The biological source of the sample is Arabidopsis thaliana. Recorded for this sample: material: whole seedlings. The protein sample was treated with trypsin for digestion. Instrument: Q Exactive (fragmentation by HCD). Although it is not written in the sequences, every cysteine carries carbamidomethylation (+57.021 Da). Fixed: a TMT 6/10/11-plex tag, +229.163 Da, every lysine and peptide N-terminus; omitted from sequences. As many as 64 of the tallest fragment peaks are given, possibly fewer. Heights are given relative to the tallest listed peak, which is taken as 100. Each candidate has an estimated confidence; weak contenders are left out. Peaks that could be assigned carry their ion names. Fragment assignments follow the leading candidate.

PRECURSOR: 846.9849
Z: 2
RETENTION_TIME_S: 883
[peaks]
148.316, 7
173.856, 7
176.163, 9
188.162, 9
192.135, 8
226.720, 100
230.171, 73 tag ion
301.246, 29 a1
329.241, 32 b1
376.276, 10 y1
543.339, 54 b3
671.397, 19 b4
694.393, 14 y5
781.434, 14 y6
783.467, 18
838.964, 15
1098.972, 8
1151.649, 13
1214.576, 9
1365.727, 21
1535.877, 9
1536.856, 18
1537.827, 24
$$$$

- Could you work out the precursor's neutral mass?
  It is 1691.955 Da, since (m/z − 1.00728) × 2 gives that value.

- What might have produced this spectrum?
  VVDQLQSGSSSK
Confidence: high

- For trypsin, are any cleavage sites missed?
  Missed cleavages: none.